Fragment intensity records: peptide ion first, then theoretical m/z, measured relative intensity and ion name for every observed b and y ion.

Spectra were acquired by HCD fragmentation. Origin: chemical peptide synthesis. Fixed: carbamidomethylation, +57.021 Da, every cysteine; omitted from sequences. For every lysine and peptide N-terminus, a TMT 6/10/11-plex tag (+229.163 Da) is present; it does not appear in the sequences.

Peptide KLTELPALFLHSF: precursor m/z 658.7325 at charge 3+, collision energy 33
662.934 100 b8^2 | 736.468 77 b9^2 | 606.392 54 b7^2 | 793.010 25 b10^2 | 522.347 21 b5^2
390.177 16 y3 | 465.805 9 b4^2 | 1043.687 6 b5 | 570.873 5 b6^2 | 253.118 3 y2
401.284 3 b3^2 | 294.218 2 b1^2 | 350.760 2 b2^2 | 503.261 2 y4 | 930.602 2 b4
931.504 2 y8 | 1324.860 1 b8

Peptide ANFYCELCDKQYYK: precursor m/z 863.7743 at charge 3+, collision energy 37
594.363 100 y5^2 | 376.276 62 y1 | 1014.455 44 b6 | 1402.597 41 b9 | 301.207 38 b1
539.339 33 y2 | 702.402 32 y3 | 415.250 28 b2 | 562.319 28 b3 | 725.382 27 b4
830.461 25 y4 | 788.434 22 y8^2 | 1145.058 21 y13^2 | 944.460 20 b11^2 | 932.971 17 y10^2
1025.992 17 b12^2 | 1127.539 17 b7 | 885.413 15 b5 | 880.431 13 b10^2 | 731.892 12 y7^2
1088.036 12 y12^2 | 1187.719 11 y5 | 651.877 10 y6^2 | 852.955 10 y9^2 | 1462.776 10 y7
1107.524 9 b13^2 | 1302.746 6 y6 | 1287.570 5 b8

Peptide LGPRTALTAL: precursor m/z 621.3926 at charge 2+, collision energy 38
520.327 100 b8^2 | 555.845 75 b9^2 | 203.139 49 y2 | 343.254 45 b1 | 469.803 39 b7^2
132.102 37 y1 | 899.531 35 y9 | 413.261 27 b6^2 | 400.276 23 b2 | 377.742 15 b5^2
304.187 11 y3 | 1039.646 11 b8 | 938.598 9 b7 | 842.509 8 y8 | 497.328 5 b3
825.514 5 b6 | 1110.683 4 b9 | 653.430 3 b4 | 754.477 2 b5 | 417.271 1 y4